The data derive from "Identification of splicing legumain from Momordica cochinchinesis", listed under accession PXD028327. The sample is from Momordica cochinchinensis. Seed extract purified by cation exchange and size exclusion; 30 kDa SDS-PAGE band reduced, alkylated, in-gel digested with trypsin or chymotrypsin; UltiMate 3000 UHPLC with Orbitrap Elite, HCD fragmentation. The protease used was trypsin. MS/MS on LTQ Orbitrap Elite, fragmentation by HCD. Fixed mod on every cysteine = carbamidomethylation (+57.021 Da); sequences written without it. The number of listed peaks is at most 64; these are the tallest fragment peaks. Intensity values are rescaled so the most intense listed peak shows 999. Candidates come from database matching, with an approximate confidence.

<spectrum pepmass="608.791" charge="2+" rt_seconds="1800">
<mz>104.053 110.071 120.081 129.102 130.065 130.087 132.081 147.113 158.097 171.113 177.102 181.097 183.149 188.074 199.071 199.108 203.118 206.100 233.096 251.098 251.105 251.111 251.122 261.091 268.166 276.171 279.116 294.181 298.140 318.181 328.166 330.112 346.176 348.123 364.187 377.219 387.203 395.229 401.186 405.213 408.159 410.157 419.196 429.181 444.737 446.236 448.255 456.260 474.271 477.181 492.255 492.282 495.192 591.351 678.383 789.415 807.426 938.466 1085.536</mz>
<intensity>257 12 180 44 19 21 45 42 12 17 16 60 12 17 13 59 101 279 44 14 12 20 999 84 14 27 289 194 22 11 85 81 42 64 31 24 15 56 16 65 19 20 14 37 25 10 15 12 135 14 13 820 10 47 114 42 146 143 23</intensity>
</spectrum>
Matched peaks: {"imm(M)": 104.053, "imm(F)": 120.081, "y1-H2O": 129.102, "y1-NH3": 130.087, "y1": 147.113, "internal PT-CO": 171.113, "internal PT-H2O": 181.097, "internal PT": 199.108, "internal ME-CO": 233.096, "a2": 251.122, "internal ME": 261.091, "y2-H2O": 276.171, "b2": 279.116, "y2": 294.181, "internal PTF-H2O": 328.166, "internal MES-H2O": 330.112, "internal PTF": 346.176, "internal MES": 348.123, "y3-H2O": 377.219, "y3": 395.229, "internal FME": 408.159, "b3": 410.157, "y4-H2O": 474.271, "y4": 492.282, "internal FMES": 495.192, "y5": 591.351, "y6": 678.383, "y7-H2O": 789.415, "y7": 807.426, "y8": 938.466, "y9": 1085.536}
Candidates, best first:
#1 MFMESVPTFK (prob. 0.99)
PTMs: none; Calculated mass: 1215.5668 Da; Share of listed intensity explained: 83%; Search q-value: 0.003; Source protein: Ferredoxin--NADP reductase, chloroplastic (LOC111015760, A0A6J1D007); Protein positions: 248-257